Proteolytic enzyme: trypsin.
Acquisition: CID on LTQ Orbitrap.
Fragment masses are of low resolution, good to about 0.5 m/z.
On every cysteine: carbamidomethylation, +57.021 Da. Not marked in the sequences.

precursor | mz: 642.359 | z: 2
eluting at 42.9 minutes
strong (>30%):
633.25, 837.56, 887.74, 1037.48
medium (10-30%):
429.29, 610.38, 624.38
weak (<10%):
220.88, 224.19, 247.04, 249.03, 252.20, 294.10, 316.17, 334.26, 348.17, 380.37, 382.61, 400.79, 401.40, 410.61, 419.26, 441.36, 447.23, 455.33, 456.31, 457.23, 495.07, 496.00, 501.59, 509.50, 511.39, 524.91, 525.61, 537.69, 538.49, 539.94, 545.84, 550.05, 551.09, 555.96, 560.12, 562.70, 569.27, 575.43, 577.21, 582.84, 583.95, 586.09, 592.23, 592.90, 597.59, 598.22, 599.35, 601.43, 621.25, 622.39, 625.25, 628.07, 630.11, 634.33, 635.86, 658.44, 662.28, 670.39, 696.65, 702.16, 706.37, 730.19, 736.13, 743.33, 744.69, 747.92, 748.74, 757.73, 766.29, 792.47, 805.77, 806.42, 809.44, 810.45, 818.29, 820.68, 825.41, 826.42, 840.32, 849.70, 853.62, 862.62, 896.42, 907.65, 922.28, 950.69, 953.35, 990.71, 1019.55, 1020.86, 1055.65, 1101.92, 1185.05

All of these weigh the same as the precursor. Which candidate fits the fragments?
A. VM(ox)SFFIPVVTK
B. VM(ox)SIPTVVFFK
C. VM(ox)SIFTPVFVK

B, peptide VM(ox)SIPTVVFFK. b and y ions matched to peaks: 7 for A, 14 for B and 10 for C.

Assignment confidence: 99%
Assignments:
441.36	y3
837.56	y7
950.69	y8
1037.48	y9
592.90	y10 2+
247.04	b2
334.26	b3
447.23	b4
622.39	y5-NH3
316.17	b3-H2O
429.29	b4-H2O
633.25	precursor-H2O 2+